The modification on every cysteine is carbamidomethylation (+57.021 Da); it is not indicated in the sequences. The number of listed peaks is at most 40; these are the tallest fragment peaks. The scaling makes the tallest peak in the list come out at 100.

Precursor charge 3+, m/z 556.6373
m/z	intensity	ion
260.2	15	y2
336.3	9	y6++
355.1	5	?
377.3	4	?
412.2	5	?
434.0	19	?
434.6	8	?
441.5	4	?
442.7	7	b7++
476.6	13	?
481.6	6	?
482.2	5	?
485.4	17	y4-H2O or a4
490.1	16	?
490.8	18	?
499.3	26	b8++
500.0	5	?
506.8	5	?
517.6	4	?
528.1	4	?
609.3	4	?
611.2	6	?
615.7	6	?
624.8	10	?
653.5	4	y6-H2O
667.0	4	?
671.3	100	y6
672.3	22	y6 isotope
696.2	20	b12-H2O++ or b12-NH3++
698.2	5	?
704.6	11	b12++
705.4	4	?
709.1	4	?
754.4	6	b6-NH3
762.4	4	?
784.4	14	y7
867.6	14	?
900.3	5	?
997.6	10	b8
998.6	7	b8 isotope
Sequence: QQQKEELLPAQDIK
Conf.: tentative
Next best: none close
Neutral mass: 1666.890 Da

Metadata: The biological material was derived from Homo sapiens. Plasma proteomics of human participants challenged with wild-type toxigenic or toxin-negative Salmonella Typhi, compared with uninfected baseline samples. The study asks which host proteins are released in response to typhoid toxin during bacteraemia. Plasma immunodepleted of 14 abundant proteins (MARS-14), acetone precipitated, S-Trap trypsin digestion; nanoLC (125 min gradient, C18) on Orbitrap Elite, label-free quantification with MaxQuant. Recorded for this sample: material: blood plasma, immunodepleted of 14 abundant proteins. The protease used was trypsin. Acquisition: CID on LTQ Orbitrap Elite. Fragment m/z values are accurate only to about 0.5.